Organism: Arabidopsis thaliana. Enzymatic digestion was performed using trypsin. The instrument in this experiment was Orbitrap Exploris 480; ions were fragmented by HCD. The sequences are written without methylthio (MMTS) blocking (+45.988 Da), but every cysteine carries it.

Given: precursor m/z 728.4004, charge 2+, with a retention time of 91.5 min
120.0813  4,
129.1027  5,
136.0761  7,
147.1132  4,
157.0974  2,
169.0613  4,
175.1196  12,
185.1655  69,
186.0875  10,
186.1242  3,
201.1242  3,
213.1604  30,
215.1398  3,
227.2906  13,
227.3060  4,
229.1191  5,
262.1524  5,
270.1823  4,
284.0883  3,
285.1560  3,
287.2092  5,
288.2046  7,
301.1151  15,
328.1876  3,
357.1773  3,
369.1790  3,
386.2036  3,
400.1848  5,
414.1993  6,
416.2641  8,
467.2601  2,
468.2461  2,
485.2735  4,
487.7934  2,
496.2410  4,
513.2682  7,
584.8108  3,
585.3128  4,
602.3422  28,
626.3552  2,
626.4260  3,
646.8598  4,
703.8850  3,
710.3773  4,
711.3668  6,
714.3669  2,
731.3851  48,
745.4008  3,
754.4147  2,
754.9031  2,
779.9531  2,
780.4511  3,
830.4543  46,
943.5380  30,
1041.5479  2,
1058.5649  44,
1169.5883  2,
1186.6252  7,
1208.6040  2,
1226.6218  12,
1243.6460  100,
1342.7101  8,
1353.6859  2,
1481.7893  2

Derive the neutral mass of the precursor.
It is 1454.786 Da, since (m/z − 1.00728) × 2 gives that value.

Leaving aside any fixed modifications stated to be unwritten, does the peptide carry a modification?
No, none.

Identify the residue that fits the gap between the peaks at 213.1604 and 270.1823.
Difference 57.0219, in line with glycine (G) (residue mass 57.0215).

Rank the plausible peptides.
IVGQDLVEWQIR
Confidence in the match: 99%

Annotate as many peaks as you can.
y1 at 175.12 | y2 at 288.20 | y3 at 416.26 | y4 at 602.34 | y5 at 731.39 | y6 at 830.45 | y7 at 943.54 | y8 at 1058.56 | y9 at 1186.63 | y10 at 1243.65 | y11 at 1342.71 | b2 at 213.16 | b3 at 270.18 | b5 at 513.27 | b6 at 626.36 | y4-NH3 at 585.31 | y8-NH3 at 1041.55 | y9-NH3 at 1169.59 | y9-H2O^2+ at 584.81 | y10-NH3 at 1226.62 | b5-NH3 at 496.24 | a2 at 185.17 | a5 at 485.27 | internal VG-CO at 129.10 | internal VG at 157.10 | internal GQ at 186.09 | internal DL-CO at 201.12 | internal DL at 229.12 | internal VGQ at 285.16 | internal GQD at 301.12 | internal DLV at 328.19 | internal QDL at 357.18 | internal VGQD at 400.18 | internal GQDL at 414.20

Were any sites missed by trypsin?
No missed cleavages.